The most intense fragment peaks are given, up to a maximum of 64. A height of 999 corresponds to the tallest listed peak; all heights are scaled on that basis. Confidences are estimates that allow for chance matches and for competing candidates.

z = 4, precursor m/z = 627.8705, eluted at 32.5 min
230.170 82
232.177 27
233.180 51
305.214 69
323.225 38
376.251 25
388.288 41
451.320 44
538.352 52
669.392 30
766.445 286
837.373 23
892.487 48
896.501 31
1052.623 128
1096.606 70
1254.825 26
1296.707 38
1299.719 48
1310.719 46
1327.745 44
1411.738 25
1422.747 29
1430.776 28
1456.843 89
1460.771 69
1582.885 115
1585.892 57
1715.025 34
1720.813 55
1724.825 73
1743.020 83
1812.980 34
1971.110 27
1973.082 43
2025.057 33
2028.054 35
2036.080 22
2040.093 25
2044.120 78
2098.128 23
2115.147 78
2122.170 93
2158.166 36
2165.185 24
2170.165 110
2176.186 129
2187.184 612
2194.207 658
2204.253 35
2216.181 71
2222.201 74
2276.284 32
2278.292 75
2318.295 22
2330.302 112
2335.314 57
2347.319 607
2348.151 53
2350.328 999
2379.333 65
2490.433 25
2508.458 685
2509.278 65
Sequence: (+304.21)-AK(+304.21)EDSGNK(+304.21)PMSK(+304.21)
ID confidence: probable, 90%
Formula: C84[13C]28H190N20[15N]8O32S
Error: +0.2 ppm
Matched intensity: 23%
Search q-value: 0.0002
Source protein: Survival of motor neuron-related-splicing factor 30 (Smndc1, Q4QQU6)
Residues: 131-142
Taxon: Rattus norvegicus
Residues the ladder does not order: K2-D4, S5-N7
Peak identities: 305.214 [intact tag]; 376.251 [b1]; 451.320 [y1]; 538.352 [y2]; 669.392 [y3]; 766.445 [y4]; 1052.623 [b4]; 1310.719 [b7]; 1456.843 [y8]; 1715.025 [a8]; 1743.020 [b8]; 1971.110 [b10]; 2508.458 [parent]

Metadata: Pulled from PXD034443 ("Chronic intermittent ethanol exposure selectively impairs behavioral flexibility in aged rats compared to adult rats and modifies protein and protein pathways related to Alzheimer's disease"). The origin of the sample is Rattus norvegicus. Recorded for this sample: material: hippocampus; time: aged (70 weeks old at start); tmt mix: ethanol gavage and water gavage rats; fraction: 11. The digestion used trypsin. Instrument: Q Exactive HF.